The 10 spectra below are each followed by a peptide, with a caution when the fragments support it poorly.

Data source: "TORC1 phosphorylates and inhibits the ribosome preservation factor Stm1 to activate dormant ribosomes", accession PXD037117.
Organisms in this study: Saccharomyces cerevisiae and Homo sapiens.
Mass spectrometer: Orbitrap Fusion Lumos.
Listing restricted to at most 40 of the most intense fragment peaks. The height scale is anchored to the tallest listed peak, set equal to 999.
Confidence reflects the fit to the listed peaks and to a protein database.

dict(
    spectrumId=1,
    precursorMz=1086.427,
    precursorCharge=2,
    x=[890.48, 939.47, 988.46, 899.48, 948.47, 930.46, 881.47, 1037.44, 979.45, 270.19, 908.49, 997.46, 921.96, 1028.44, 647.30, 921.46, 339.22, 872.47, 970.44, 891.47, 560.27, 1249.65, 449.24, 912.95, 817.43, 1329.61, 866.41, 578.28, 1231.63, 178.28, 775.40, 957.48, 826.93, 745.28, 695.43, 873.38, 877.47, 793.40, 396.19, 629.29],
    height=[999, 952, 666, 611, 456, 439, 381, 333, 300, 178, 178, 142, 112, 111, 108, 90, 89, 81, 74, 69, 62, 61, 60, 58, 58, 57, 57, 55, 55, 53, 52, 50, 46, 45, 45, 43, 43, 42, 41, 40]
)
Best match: none found

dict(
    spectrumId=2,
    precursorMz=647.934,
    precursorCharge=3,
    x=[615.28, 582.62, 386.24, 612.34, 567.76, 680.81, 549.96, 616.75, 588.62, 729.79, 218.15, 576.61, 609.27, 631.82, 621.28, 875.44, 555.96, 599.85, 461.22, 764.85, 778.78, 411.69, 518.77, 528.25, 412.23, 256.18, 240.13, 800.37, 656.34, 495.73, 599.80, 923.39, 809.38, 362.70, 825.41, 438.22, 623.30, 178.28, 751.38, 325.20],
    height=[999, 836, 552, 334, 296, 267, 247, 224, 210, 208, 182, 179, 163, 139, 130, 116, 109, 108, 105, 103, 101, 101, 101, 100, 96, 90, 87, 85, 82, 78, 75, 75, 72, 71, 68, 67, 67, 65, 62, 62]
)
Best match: RVS(ph)SSRS(ph)VSGS(ph)PEPAAK
Certainty: 0.20
Competing matches: RVS(ph)SS(ph)RSVSGS(ph)PEPAAK (confidence 0.20); RVSS(ph)SRS(ph)VSGS(ph)PEPAAK (confidence 0.15); RVSS(ph)S(ph)RSVSGS(ph)PEPAAK (confidence 0.10)
The site of the modification is ambiguous.
Peak labels (first sequence):
y2 218.15
internal PAA 240.13
b2 256.18
b3-98 325.20
y4 386.24
b7-98^2 411.69
b4-98 412.23
b8-98^2 461.22
y6 612.34
parent-98^3 615.28
b11-98^2 616.75
b13-98^2 729.79
b13^2 778.78
y9-98 825.41
y9 923.39

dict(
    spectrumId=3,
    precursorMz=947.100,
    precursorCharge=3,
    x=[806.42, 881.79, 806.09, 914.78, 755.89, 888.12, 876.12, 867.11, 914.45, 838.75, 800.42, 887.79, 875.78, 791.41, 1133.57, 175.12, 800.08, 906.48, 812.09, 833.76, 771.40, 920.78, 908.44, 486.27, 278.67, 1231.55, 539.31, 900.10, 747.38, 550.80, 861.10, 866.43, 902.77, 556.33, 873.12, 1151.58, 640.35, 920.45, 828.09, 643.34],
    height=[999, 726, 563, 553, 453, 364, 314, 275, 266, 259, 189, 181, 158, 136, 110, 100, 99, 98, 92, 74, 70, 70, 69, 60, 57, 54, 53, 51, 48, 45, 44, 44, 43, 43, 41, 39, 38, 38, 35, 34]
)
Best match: no reliable match

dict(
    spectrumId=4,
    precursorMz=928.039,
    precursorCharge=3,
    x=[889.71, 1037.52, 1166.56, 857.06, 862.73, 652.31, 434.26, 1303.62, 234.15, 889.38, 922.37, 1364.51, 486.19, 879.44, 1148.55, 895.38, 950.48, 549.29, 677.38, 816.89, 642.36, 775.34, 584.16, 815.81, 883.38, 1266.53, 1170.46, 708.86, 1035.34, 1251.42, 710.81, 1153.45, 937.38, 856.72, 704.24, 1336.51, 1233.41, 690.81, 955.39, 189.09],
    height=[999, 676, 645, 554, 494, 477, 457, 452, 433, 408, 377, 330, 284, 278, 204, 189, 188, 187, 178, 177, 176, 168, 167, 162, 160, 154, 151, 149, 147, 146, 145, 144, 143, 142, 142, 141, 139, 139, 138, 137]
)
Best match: QRGS(ph)ET(ph)DTDSEIHESASDKDSLSK
Certainty: 0.40
Competing matches: QRGS(ph)ETDT(ph)DSEIHESASDKDSLSK (confidence 0.30); QRGSET(ph)DT(ph)DSEIHESASDKDSLSK (confidence 0.15)
The site of the modification is ambiguous.
Peak labels (first sequence):
y2 234.15
y4 434.26
y5 549.29
y12^2 652.31
y6 677.38
y13^2 708.86
y15^2 816.89
y8 879.44
parent-98^3 895.38
parent-17^3 922.37
y9 950.48
y10 1037.52
y11-18 1148.55
y11 1166.56
y12 1303.62

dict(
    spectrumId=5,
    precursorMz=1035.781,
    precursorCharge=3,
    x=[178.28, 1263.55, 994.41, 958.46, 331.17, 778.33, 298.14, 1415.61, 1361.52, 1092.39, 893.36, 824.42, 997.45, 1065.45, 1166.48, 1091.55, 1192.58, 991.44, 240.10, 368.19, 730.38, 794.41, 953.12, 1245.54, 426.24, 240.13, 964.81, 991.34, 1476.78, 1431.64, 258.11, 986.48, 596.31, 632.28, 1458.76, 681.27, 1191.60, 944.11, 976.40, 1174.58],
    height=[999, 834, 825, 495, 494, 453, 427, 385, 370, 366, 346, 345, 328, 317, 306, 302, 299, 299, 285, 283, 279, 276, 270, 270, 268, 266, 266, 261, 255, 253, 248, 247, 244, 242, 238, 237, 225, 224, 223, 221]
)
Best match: unidentified

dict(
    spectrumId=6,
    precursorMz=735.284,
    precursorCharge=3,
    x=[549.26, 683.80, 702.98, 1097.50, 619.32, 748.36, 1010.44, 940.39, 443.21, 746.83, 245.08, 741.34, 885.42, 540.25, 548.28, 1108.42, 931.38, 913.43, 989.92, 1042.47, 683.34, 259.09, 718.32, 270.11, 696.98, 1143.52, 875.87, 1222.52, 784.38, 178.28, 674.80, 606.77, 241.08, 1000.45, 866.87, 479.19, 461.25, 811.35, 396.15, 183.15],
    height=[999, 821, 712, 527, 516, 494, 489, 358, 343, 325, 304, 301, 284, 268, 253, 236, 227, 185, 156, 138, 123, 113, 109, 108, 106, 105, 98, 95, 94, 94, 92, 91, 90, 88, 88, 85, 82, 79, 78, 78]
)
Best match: no reliable match

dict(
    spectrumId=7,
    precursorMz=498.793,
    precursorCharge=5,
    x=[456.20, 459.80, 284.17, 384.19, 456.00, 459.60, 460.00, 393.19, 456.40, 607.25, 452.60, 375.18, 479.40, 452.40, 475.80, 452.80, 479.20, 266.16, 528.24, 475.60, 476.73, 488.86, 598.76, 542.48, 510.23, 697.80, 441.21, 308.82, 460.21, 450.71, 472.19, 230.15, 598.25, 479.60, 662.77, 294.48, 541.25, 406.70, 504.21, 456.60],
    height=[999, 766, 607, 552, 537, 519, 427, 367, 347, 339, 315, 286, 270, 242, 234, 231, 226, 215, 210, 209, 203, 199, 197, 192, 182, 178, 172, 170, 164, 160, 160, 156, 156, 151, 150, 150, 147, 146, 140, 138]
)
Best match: TKKDDSHS(ph)AEDS(ph)EDEKEDHK
Certainty: 0.60
Competing matches: TKKDDS(ph)HSAEDS(ph)EDEKEDHK (confidence 0.35)
The site of the modification is ambiguous.
Peak labels (first sequence):
b2 230.15
y2-18 266.16
y2 284.17
y6-18^2 384.19
y6^2 393.19
b7^2 406.70
b8-98^2 441.21
y7^2 450.71
b9-98^2 476.73
parent-98^5 479.20
parent-98^5 M+1 479.40
parent-98^5 M+2 479.60
y4-18 510.23
y4 528.24
b10-98^2 541.25
y10-98^2 607.25

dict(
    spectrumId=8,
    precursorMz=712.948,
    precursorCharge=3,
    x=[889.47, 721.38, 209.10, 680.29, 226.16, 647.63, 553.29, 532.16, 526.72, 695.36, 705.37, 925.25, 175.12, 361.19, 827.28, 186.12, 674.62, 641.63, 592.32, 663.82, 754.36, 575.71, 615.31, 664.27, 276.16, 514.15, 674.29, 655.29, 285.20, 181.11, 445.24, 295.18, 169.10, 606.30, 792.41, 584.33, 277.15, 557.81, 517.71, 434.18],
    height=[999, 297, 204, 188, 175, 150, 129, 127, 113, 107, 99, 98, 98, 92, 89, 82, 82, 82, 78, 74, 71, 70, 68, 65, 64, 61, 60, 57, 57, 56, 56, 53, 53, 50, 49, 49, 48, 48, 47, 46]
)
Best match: HAS(ph)SS(ph)PES(ph)PKPAPAPGSHR
Certainty: 0.55
Competing matches: HASS(ph)S(ph)PES(ph)PKPAPAPGSHR (confidence 0.35); HAS(ph)S(ph)SPES(ph)PKPAPAPGSHR (confidence 0.05)
The site of the modification is ambiguous.
Peak labels (first sequence):
internal PA 169.10
y1 175.12
a2 181.11
b2 209.10
internal PK 226.16
y5^2 277.15
y7^2 361.19
y9^2 445.24
b5-98 532.16
y5 553.29
y11^2 557.81
b10-98^2 575.71
y12-98^2 592.32
parent-98^3 680.29
y14-98^2 705.37
y7 721.38
y14^2 754.36
y8 792.41
y9 889.47
b8-98 925.25

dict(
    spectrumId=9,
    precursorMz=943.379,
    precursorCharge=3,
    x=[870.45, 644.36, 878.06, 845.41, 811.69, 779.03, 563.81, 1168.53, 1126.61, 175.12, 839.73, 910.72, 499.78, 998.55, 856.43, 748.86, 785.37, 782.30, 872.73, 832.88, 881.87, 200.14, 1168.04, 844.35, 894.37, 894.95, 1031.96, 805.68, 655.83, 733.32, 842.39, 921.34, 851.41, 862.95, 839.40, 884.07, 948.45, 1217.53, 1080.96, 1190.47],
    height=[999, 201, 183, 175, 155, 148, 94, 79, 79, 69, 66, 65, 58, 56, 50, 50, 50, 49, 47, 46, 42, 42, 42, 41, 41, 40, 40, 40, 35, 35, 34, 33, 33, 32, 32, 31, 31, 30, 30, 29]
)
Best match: no reliable match

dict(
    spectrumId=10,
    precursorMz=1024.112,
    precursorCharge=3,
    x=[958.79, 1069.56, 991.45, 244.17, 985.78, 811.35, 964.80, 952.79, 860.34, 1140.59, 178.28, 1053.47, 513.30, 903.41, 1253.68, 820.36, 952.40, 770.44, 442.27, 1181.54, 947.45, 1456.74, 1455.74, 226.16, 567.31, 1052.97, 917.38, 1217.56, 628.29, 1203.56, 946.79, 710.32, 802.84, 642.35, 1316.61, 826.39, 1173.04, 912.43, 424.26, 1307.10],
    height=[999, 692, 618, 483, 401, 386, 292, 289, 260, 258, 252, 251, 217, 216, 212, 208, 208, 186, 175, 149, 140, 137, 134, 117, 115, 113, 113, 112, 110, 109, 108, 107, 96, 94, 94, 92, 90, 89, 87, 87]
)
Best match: unidentified